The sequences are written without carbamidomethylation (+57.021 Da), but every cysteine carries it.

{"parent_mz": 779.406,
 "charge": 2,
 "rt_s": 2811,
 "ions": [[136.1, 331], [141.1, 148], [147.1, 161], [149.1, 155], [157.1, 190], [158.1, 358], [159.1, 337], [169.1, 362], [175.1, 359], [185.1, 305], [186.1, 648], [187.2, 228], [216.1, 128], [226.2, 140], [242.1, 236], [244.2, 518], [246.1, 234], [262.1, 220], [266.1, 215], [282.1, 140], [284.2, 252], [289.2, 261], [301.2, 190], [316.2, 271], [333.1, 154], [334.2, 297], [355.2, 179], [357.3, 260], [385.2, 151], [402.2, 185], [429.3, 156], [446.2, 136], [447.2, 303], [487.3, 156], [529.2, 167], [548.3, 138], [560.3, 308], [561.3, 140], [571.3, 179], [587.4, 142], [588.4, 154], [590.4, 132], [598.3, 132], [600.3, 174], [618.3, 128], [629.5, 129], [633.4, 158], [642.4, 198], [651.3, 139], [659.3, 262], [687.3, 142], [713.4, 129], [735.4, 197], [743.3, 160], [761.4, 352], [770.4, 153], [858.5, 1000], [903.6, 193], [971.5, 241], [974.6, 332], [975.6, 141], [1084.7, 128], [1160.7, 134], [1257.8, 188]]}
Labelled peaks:
- 147.1: y1
- 244.2: y2
- 357.3: y3
- 571.3: y5
- 642.4: y6
- 903.6: y8
- 974.6: y9
- 1160.7: y11
- 1257.8: y12
- 629.5: y12 2+
- 186.1: b2
- 301.2: b3
- 226.2: y2-H2O
- 169.1: b2-NH3
- 284.2: b3-NH3
- 158.1: a2
- 770.4: prec-H2O 2+
- 975.6: y9 13C
Best candidate: NADPSVATCATLLPK
Confidence in the match: 99%
Competing matches: nothing close
Molecular formula: C66H112N18O23S
Theoretical neutral mass: 1556.7868 Da
Cleavages seen: 10 of 14
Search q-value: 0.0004
Protein match: Uncharacterized protein (Tb05.1P6.770, Q57ZP7)
Position in protein: 99-113
Taxon: Trypanosoma brucei
Residues the ladder does not order: N1-A2, S5-V6, T8-C9, T11-L12

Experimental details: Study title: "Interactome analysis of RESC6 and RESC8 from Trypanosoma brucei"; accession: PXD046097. The sample analysed here came from Trypanosoma brucei. Conditions of this sample: strain: procyclic form 29-13; material: mitochondrial extract; extract: streptavidin pulldown of biotinylated proteins; genotype: parental (no TurboID). The peptides come from proteins digested with trypsin. Fragmentation by HCD; spectra measured on Orbitrap Fusion Lumos. Expect fragment mass errors of up to 0.5 m/z.